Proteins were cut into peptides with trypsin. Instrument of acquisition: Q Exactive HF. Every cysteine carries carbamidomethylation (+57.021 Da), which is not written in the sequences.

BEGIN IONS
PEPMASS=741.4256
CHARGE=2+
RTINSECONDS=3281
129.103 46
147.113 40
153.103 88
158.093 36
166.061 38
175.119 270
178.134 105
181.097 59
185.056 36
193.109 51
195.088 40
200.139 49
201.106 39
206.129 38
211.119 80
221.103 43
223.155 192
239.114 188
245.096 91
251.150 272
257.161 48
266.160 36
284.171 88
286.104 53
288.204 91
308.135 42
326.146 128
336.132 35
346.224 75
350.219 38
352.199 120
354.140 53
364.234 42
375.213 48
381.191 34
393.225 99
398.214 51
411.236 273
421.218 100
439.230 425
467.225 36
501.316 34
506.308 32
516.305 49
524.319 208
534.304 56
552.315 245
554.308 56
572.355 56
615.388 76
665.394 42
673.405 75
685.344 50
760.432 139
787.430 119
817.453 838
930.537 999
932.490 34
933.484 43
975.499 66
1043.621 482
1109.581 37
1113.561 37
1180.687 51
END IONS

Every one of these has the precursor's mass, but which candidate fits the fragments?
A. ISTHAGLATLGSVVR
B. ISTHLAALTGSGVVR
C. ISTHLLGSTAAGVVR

C, that is, ISTHLLGSTAAGVVR. Count of matched b and y ions: 5 for A, 7 for B and 12 for C.

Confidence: very high
Marked peaks:
y10 930.537
y9 817.453
y11 1043.621
b4 439.230
a4 411.236
int HL 251.150
y1 175.119
b5 552.315
a5 524.319
int HL-CO 223.155
int TH 239.114
y8 760.432
int STH 326.146
int THL 352.199
b4-H2O 421.218
int TH-CO 211.119
y7 673.405
b5-H2O 534.304
y6 572.355
y12 1180.687
y2-NH3 257.161
int TH-H2O 221.103
b6 665.394
int STH-H2O 308.135
int HLL 364.234
y1-NH3 158.093
y5 501.316